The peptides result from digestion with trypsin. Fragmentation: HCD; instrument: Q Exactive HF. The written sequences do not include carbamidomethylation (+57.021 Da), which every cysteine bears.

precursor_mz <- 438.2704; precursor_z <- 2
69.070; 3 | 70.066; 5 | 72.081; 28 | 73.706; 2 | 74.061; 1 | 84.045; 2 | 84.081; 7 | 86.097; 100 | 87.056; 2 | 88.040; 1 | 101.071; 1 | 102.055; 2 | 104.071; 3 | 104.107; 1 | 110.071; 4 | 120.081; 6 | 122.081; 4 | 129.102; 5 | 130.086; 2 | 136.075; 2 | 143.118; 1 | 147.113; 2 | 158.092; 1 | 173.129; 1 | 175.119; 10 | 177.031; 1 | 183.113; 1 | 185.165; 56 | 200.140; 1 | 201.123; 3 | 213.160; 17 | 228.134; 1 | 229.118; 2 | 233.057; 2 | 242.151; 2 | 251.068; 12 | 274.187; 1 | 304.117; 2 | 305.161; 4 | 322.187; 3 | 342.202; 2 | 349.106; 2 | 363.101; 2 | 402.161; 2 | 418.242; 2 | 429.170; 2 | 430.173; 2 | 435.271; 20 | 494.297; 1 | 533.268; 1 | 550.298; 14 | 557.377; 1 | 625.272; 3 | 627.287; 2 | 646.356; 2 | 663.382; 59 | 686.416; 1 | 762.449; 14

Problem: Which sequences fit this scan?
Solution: IVLDLFR
Assignment confidence: secure, 99%
Other possibilities: none found

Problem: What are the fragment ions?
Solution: 72.081 Imm-V; 86.097 Imm-L/I; 88.040 Imm-D; 120.081 Imm-F; 158.092 y1-NH3+; 175.119 y1+; 185.165 a2+; 201.123 int LD-CO; 213.160 b2+; 229.118 int LD; 305.161 y2-NH3+; 322.187 y2+; 342.202 int LDL; 418.242 y3-NH3+; 435.271 y3+; 533.268 y4-NH3+; 550.298 y4+; 646.356 y5-NH3+; 663.382 y5+; 762.449 y6+

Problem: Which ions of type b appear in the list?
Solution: b2.

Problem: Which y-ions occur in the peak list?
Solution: y1, y2, y3, y4, y5 and y6.

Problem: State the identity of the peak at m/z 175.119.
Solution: The peak at m/z 175.119 is the ion y1+, which here means the last residue (R), charge 1+.

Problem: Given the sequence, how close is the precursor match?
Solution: Referenced to the computed m/z of 438.2711, the error is -1.6 ppm.